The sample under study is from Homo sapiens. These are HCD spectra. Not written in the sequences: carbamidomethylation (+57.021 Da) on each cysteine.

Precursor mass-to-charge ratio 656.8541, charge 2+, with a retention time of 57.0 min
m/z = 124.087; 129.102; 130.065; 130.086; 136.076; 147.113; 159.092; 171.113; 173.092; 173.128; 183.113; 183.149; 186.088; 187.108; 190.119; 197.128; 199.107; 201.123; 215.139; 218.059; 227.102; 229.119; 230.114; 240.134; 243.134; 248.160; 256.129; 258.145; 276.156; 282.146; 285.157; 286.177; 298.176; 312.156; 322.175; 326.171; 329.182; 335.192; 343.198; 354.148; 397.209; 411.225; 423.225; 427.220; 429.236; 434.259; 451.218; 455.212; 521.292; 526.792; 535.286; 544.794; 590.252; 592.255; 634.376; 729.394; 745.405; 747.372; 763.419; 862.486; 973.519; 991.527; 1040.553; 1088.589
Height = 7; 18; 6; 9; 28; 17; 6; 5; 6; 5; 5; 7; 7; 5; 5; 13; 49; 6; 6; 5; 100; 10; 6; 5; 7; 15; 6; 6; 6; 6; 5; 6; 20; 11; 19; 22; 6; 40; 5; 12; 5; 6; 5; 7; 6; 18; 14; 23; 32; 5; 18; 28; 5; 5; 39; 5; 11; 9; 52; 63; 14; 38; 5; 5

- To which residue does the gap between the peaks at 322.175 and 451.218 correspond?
  For a gap of 129.043, the match is glutamate (E), with residue mass 129.043.

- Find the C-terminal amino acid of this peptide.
  K, that is, lysine.

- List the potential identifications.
  (pyro)-QLPEVELSVSTK
Confidence: 0.99

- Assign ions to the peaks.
  129.102 y1-H2O+ | 130.086 y1-NH3+ | 147.113 y1+ | 173.128 int LS-CO | 183.113 int LS-H2O | 187.108 int SV | 197.128 a2+ | 199.107 int PE-CO | 201.123 int LS | 215.139 int EL-CO | 227.102 int PE | 229.119 int EV | 243.134 int EL | 248.160 y2+ | 322.175 b3+ | 326.171 int PEV | 335.192 y3+ | 423.225 a4+ | 429.236 int VELS | 434.259 y4+ | 451.218 b4+ | 455.212 int PEVE | 521.292 y5+ | 544.794 y10++ | 634.376 y6+ | 745.405 y7-H2O+ | 763.419 y7+ | 862.486 y8+ | 973.519 y9-H2O+ | 991.527 y9+ | 1088.589 y10+